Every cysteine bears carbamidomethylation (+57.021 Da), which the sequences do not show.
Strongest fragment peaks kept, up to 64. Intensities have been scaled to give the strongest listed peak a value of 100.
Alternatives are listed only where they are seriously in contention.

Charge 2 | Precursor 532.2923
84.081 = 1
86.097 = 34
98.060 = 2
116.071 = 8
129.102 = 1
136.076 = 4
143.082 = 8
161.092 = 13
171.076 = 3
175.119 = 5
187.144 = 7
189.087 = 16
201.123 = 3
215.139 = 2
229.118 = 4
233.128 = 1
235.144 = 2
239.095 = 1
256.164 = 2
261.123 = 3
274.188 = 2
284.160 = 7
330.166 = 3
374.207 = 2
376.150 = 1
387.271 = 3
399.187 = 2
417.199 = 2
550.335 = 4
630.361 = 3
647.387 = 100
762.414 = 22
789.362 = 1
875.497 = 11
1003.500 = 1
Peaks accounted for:
- 175.119: y1 +R
- 274.188: y2 +V
- 387.271: y3 +I
- 550.335: y4 +Y
- 647.387: y5 +P
- 762.414: y6 +D
- 875.497: y7 +I
- 189.087: b2 +ST
- 417.199: b4 +ID
- 630.361: y5-NH3
- 171.076: b2-H2O
- 284.160: b3-H2O
- 399.187: b4-H2O
- 161.092: a2
- 187.144: int TI-CO
- 201.123: int ID-CO
- 215.139: int TI
- 229.118: int ID
- 233.128: int PY-CO
- 261.123: int PY
- 330.166: int TID
- 374.207: int PYI
- 376.150: int DPY
- 86.097: immonium L/I
- 136.076: immonium Y
Peptide call: STIDPYIVR
Confidence in the match: confident, 99%
Other possibilities: n/a
Elemental formula: C48H78N12O15
Theoretical neutral mass: 1062.5710 Da
Precursor error: -0.9 ppm
Matched intensity: 90%
Backbone bonds with an ion: 7 of 8
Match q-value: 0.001
Protein: Peptide/opine/nickel ABC uptake transporter, substrate-binding protein (NCAV_0776, A0A2K5AQR5)
Peptide ends: one end was not made by the enzyme
Order taken from the database: S1-T2

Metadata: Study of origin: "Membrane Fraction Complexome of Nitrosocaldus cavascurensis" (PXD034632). Source species: Candidatus Nitrosocaldus cavascurensis. The sample: material: cell membrane fraction; medium: freshwater medium with 1 mM ammonium chloride and 1 mM pyruvate; setting: bioreactor batch culture at 68 °C, pH 7.0; extract: n-dodecyl-beta-D-maltoside solubilized membrane proteins, blue-native PAGE gel bands. The peptides come from proteins digested with trypsin. What were the spectra measured on? Q Exactive HF. Fragment m/z values are singly charged equivalents where a charge could be assigned, and as recorded otherwise.